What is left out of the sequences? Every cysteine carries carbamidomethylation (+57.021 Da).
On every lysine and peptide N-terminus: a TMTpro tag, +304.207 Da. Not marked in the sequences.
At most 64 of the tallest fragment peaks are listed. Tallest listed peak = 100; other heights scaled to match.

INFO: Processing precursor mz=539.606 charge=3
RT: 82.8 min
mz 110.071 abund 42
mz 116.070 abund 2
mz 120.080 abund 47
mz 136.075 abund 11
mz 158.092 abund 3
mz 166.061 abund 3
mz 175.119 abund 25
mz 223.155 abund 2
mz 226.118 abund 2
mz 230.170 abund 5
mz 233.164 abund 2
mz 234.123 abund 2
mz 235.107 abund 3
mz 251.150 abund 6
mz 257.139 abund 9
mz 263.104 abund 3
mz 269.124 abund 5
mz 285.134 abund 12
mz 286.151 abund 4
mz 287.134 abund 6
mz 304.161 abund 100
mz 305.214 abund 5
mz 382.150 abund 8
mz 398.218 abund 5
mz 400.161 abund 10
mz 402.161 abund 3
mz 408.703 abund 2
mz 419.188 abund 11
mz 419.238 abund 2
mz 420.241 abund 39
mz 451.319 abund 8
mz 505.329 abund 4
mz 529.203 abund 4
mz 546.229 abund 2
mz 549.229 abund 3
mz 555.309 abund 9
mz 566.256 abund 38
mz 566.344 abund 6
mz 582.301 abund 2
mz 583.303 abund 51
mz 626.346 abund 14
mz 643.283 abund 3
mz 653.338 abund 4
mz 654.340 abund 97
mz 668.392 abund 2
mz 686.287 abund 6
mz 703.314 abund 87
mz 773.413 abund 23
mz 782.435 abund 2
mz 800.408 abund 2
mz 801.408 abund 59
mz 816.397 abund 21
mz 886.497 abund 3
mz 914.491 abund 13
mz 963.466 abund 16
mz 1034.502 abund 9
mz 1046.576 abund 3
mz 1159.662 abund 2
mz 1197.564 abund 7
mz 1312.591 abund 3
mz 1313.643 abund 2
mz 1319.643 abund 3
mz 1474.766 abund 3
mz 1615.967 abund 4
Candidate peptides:
- DYAFIHFDER | 0.99
Formula: C69[13C]7H106N16[15N]2O21; Calculated monoisotopic mass: 1615.7955 Da; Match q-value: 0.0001
Assigned peaks: 304.161: y2 | 654.340: b3 | 703.314: y5 | 801.408: b4 | 583.303: b2 | 120.080: immonium F | 110.071: immonium H | 420.241: b1 | 566.256: y4 | 175.119: y1 | 773.413: a4 | 816.397: y6 | 963.466: y7 | 626.346: a3 | 914.491: b5 | 285.134: HF internal | 136.075: immonium Y | 419.188: y3 | 400.161: HFD internal | 257.139: HF-CO internal | 1034.502: y8 | 555.309: a2 | 1197.564: y9 | 287.134: y2-NH3 | 686.287: y5-NH3 | 251.150: IH internal | 398.218: FIH internal | 305.214: intact tag | 286.151: y2-H2O | 529.203: HFDE internal | 263.104: FD internal | 549.229: y4-NH3 | 158.092: y1-NH3 | 886.497: a5 | 402.161: y3-NH3 | 235.107: YA internal | 223.155: IH-CO internal | 1313.643: b8 | 408.703: y6 2+

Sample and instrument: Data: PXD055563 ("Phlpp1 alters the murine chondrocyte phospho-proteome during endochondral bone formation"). The material is from Mus musculus. Sample details: material: chondrocytes; extract: total protein (unenriched); fraction: 12. The protease here was trypsin. Instrument for these spectra: Orbitrap Fusion Lumos.